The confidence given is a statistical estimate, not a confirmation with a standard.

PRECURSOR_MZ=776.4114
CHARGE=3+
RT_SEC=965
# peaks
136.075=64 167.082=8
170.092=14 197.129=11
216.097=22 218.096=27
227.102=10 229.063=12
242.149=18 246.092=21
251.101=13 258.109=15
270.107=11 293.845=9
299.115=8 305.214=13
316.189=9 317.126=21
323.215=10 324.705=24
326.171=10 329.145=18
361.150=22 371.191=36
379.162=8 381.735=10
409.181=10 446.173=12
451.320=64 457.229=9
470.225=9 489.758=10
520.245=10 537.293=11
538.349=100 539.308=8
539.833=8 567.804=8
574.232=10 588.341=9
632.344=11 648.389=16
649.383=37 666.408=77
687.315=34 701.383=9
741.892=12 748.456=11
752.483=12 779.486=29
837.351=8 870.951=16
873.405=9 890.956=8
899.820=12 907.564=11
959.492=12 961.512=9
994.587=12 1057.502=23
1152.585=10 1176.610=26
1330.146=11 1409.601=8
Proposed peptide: NMAEQIIQEIYSQIQSK(tmtpro)
Match confidence: 99%
Calculated mass: 2326.2163 Da
Precursor error: -1.7 ppm
Intensity explained: 69%
Bond coverage: 12 of 16
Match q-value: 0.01
Species: Homo sapiens
Residues the ladder does not order: N1-M2, I7-E9, I10-Y11
Matched peaks: 451.320: y1, 538.349: y2, 666.408: y3, 779.486: y4, 907.564: y5, 994.587: y6, 246.092: b2, 317.126: b3, 446.173: b4, 574.232: b5, 687.315: b6, 1057.502: b9, 648.389: y3-H2O, 649.383: y3-NH3, 324.705: y3-H2O^2+, 381.735: y4-NH3^2+, 229.063: b2-NH3, 299.115: b3-H2O, 1152.585: b10-H2O, 218.096: a2, 216.097: SQ internal, 242.149: QI internal, 251.101: YS internal, 258.109: EQ internal, 329.145: AEQ internal, 361.150: YSQ-H2O internal, 371.191: EQI internal, 379.162: YSQ internal, 136.075: imm. Y, 305.214: tag ion

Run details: Taxon: Homo sapiens. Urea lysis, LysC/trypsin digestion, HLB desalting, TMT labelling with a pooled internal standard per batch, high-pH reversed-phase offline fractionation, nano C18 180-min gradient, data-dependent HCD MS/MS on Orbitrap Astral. Sample conditions: run type: fraction series; material: spinal cord tissue; extract: high-pH reversed-phase peptide fraction; fraction: 05. Digest: trypsin. Instrument: Orbitrap Astral, HCD.